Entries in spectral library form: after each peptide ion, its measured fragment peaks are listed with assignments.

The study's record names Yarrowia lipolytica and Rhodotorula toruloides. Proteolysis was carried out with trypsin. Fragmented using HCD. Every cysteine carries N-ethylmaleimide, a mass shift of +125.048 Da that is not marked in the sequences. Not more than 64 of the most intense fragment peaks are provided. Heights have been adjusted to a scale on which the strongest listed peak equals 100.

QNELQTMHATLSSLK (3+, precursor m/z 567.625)
110.070 23 Imm-H
120.080 26
129.101 14 y1-H2O
130.085 11 y1-NH3
136.075 16
147.112 18 y1
175.118 19
178.320 13
181.060 6
185.165 6
198.086 9
203.120 18
226.081 13 b2-NH3
230.077 5
231.116 7
233.163 25
244.092 7 int(NE)
261.158 9
272.171 13
287.097 6
288.202 9
355.123 29 b3-NH3
405.176 11
423.187 11
428.746 36 y8++
468.208 6 b4-NH3
482.719 6 b8-H2O++
497.302 6
518.203 8
539.282 6
539.402 18
544.168 8
544.791 31 y10++
550.264 8
555.945 12
561.621 100 precursor-H2O+++
574.358 10
587.312 28
591.303 7
599.817 27 y11-H2O++
600.307 45 y11-NH3++
608.821 19 y11++
623.372 7
648.394 7 y6
665.361 23 y12++
696.344 6
700.395 12
712.354 6
718.373 7
719.425 23 y7
720.876 11 y13-H2O++
724.427 6
729.881 17 y13++
735.882 9
745.332 9
758.398 11
827.372 8 b7-H2O
856.486 22 y8
874.370 41
902.462 7
903.458 22
904.475 8
1030.529 7
1088.571 12 y10
Reliability: 99%

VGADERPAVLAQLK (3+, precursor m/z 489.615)
120.080 3
129.101 5 a2
130.085 1 y1-NH3
136.074 2
147.112 4 y1
157.096 7 b2
178.313 2
186.122 7
199.179 2
214.117 5
228.132 2 b3
260.196 3 y2
276.133 2
343.172 1
361.186 2
433.242 2
455.241 1
459.291 2 y4
498.321 2 y9++
529.234 1
554.792 2
562.842 19 y10++
572.375 3 y5
579.323 1
611.332 1
620.356 11 y11++
655.874 23 y12++
675.869 2 y13-NH3++
680.372 2
684.385 100 y13++
691.341 2
716.381 1
751.399 4
752.390 2
796.392 3 b8
839.536 2 y8
865.477 2
909.475 2
980.517 3
1051.554 1
1108.574 6
1164.644 1
1221.655 2
Reliability: 99%

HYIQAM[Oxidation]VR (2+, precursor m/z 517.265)
110.070 25 Imm-H
110.079 3
113.813 1
129.102 4
130.085 3
136.075 3 Imm-Y
147.112 5
157.039 1
163.100 2
174.054 2
175.118 4 y1
178.319 4
205.098 3
215.723 2
223.107 2
246.180 6
249.159 2
273.133 16 a2
301.128 26 b2
351.745 2
396.200 5 b3-H2O
414.210 3 b3
428.273 2
443.820 2
485.265 23 precursor-CH4SO++
488.763 100
488.823 2
488.845 4
499.760 2
508.255 3 precursor-H2O++
508.760 19
556.322 3
620.317 10 y5
669.402 14 y6-CH4SO
716.356 2
731.347 11
733.402 22 y6
830.413 5
832.468 10 y7-CH4SO
896.462 16 y7
Reliability: 95%

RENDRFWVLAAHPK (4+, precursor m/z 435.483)
110.070 19 Imm-H
120.080 13 Imm-F
129.101 4 y1-H2O
130.064 8
130.086 4 y1-NH3
136.075 40
143.117 26
159.090 8 Imm-W
171.112 4
173.128 6
175.118 9
178.321 7
183.076 4
184.111 6
185.164 4
201.086 11
201.122 6
207.113 4
235.108 9
244.164 27 y2
262.154 4 y5++
280.139 22 int(AAH)
318.694 4 y6++
319.166 4
326.162 28
329.674 4
335.493 5 b7+++
336.163 15 b5++
344.180 4
346.138 11
359.183 4
364.149 11
364.189 7
365.228 6
381.224 7 y3
393.225 8 int(LAAH)
395.701 5
409.698 16 b6++
418.211 5
426.237 5
438.209 5
446.721 11
452.261 15 y4
473.743 10
487.743 7
488.740 42
502.247 4
502.737 99 b7++
515.220 6 b4
523.298 57 y5
529.760 5
538.275 80
552.272 100 b8++
584.248 7
594.816 12
608.814 25 b9++
635.278 11
636.381 28 y6
644.331 15 b10++
658.339 6
679.851 11 b11++
699.276 34
721.405 4
801.357 4 b6-NH3
Reliability: 99%

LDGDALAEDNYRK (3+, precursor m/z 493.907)
110.070 46
120.080 14
136.075 72 Imm-Y
175.118 38
178.324 21
183.111 15
201.123 22 a2
212.102 19
217.132 20
229.118 12 b2
288.083 13 int(DGD)
288.202 49
322.187 29
331.176 12
331.620 9
331.667 16
345.665 21
346.166 21
359.119 16 int(EDN)
402.208 16
402.709 23
403.232 13
427.695 14
436.203 19
436.702 100
448.214 14 y7++
449.668 9
450.190 10
459.142 10
466.729 65
467.229 87
471.661 29
476.169 25
484.759 48
501.312 17
502.269 13
502.766 16
504.760 13 y8++
516.263 53
540.275 28 y9++
541.237 10
597.790 9 y10++
600.376 12
615.283 10
626.302 49 y11++
627.282 32
628.276 38
632.301 14
642.297 10
661.317 9
674.808 14 y12-H2O++
683.815 77 y12++
690.325 20
695.349 14 y5
696.340 9
729.426 12
741.323 9
759.340 14
774.334 12
775.343 32
824.386 34 y6
887.410 10
895.426 64 y7
1008.510 17 y8
Reliability: 99%